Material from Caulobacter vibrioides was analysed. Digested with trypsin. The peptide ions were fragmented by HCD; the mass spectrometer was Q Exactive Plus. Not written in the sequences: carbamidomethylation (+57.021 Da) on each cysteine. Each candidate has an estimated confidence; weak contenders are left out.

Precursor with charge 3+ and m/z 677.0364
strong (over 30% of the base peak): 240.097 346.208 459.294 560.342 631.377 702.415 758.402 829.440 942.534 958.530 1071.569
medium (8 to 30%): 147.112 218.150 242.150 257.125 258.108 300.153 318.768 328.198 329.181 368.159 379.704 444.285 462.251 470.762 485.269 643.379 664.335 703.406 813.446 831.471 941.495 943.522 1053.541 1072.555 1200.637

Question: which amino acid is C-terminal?
The residue is lysine (K).

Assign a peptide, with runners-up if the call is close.
1. KTTIAQDALEQQAATLQAK - confident, 99%

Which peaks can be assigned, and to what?
829.440 = b8, 631.377 = y6, 702.415 = y7, 942.534 = b9, 240.097 = EQ-H2O internal, 560.342 = y5, 459.294 = y4, 346.208 = y3, 758.402 = b7, 1071.569 = b10, 958.530 = y9, 813.446 = y8-NH3, 258.108 = EQ internal, 941.495 = y9-NH3, 218.150 = y2, 444.285 = b4, 329.181 = y3-NH3, 242.150 = LQ internal, 664.335 = b12++, 643.379 = b6, 1053.541 = b10-H2O, 470.762 = y9-H2O++, 328.198 = y3-H2O, 147.112 = y1, 257.125 = QQ internal, 379.704 = b7++, 300.153 = DAL internal